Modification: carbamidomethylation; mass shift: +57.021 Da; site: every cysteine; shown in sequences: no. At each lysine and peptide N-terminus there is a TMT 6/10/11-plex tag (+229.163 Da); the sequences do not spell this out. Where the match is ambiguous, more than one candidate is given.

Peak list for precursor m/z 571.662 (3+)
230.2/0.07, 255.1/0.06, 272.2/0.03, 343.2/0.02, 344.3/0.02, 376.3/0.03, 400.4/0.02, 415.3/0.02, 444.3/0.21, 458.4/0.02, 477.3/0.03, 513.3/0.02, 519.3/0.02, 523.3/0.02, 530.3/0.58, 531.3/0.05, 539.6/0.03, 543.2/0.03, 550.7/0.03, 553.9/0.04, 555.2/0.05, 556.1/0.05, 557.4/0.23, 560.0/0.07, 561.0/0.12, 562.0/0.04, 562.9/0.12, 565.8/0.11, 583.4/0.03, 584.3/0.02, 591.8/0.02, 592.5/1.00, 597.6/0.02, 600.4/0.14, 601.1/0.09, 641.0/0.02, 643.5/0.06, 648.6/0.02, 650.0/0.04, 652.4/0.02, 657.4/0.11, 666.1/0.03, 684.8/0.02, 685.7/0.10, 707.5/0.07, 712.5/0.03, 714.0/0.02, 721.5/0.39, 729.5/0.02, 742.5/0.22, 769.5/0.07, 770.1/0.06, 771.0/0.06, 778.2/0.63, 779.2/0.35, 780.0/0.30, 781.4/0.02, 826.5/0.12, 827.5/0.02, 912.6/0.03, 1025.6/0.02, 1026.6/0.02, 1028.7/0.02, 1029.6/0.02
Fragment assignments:
y2-NH3+: 255.1
y2+: 272.2
b4++: 444.3
b3+: 530.3
b3+ iso1: 531.3
b6++: 557.4
precursor-H2O+++: 565.8
y8++: 592.5
y5+: 600.4
b7++: 601.1
y9++: 650.0
b8++: 657.4
b9++: 721.5
y6+: 729.5
b10++: 770.1
y7+: 826.5
y7+ iso1: 827.5
Putative peptide: GQDKPESLQPR
Reliability: almost certain
Modifications: only the fixed ones | Formula: C68[13C]8H127N19[15N]2O23 | Calculated mass: 1711.9623 Da | Matched intensity: 51% | Backbone bonds with an ion: 9 of 10 | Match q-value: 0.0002 | Protein: Type II inositol 1,4,5-trisphosphate 5-phosphatase (INPP5B, P32019) | Protein positions: 280-290 | Precursor neutral mass: 1711.964 Da

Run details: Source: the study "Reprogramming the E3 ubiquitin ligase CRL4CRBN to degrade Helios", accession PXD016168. The sample under study is from Homo sapiens. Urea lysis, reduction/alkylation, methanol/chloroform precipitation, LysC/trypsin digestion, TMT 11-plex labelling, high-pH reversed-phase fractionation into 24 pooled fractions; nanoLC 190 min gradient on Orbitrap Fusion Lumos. Recorded for this sample: run type: fraction series; strain: Jurkat; material: cells; health: T-cell acute lymphoblastic leukemia cell line; time: 4 hours; tmt channels: vehicle (DMSO) x3, ALV1 1 µM, ALV2 1 µM; fraction: 23. Enzyme used for proteolysis: trypsin. Instrument and fragmentation method: Orbitrap Fusion Lumos, CID. Fragment m/z values are accurate only to about 0.5.